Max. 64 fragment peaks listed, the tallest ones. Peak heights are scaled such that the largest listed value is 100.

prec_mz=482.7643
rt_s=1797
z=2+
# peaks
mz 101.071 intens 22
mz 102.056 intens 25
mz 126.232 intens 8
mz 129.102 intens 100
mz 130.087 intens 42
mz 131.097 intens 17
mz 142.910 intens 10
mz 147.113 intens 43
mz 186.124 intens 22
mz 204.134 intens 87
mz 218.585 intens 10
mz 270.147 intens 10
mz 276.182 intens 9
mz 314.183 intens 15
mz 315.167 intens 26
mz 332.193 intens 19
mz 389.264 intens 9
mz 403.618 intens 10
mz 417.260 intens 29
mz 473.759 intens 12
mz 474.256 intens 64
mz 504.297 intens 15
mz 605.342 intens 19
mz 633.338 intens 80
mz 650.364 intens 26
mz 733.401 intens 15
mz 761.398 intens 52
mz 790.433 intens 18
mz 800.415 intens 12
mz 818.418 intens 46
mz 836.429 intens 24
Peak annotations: {"y1 +K": 147.113, "y2 +G": 204.134, "y3 +Q": 332.193, "b3 +RFI": 417.260, "b4 +S": 504.297, "b5 +E": 633.338, "b6 +Q": 761.398, "b7 +G": 818.418, "y1-18": 129.102, "y1-17": 130.087, "y2-18": 186.124, "y3-18": 314.183, "y3-17": 315.167, "b7-18": 800.415, "a2": 276.182, "a3": 389.264, "a5": 605.342, "a6": 733.401, "parent-18(2+)": 473.759, "parent-17(2+)": 474.256, "imm Q": 101.071, "imm E": 102.056}
Candidate: RFISEQGK
Conf.: 99%
Could also be: none found
Calculated mass: 963.5138 Da | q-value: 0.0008 | Order not shown by the fragments: R1-I3

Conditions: This sample is of Physcomitrium patens origin. Sample conditions: material: protonema; treatment: low light; mixed genotypes: wild type background (plastid roGFP2 sensor line) and gr1 knockout. Digestion protease: trypsin. Peptides were fragmented with HCD and the spectra were recorded on Q Exactive.